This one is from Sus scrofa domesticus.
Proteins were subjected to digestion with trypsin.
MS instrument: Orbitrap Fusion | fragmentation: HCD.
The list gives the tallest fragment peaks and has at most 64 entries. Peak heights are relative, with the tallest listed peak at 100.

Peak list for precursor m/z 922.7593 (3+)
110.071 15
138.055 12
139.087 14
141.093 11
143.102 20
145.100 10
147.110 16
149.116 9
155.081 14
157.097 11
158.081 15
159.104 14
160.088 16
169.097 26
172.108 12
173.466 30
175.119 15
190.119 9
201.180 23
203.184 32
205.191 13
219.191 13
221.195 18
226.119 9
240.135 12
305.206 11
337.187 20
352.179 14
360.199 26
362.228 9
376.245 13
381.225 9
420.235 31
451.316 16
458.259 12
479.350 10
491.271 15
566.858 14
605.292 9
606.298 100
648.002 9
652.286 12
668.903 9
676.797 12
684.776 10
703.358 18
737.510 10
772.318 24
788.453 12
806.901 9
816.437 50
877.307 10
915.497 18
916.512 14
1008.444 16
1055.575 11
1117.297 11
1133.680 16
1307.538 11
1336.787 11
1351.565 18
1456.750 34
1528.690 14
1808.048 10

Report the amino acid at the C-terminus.
Residue: arginine (R).

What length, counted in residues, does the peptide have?
23 residues long.

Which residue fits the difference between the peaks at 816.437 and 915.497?
Gap of 99.060 observed, consistent with residue mass 99.068 for valine (V).

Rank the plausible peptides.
{"[+304.2054]-DADPLVM[+15.9949]GAPGAPMDVHC[+57.0215]HDANR": "90%", "[+304.2054]-DADPLVMGAPGAPM[+15.9949]DVHC[+57.0215]HDANR": "10%"}
Same sequence; the site is what is uncertain.

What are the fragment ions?
immonium H at 110.071, y1 at 175.119, int(GAP) at 226.119, y3 at 360.199, b1 at 420.235, b2 at 491.271, b3 at 606.298, b4 at 703.358, y6 at 772.318, b5 at 816.437, b6 at 915.497, y8 at 1008.444, y11 at 1351.565

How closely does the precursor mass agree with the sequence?
Theory gives m/z 922.7615; the error is then -2.4 ppm.

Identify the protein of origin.
Myomesin 2 (MYOM2, A0A8D1E6J6), residues 396 to 418; number of other genes with the same peptide: 1.

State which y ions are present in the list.
y1, y3, y6, y8 and y11.

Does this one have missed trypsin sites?
Zero missed sites.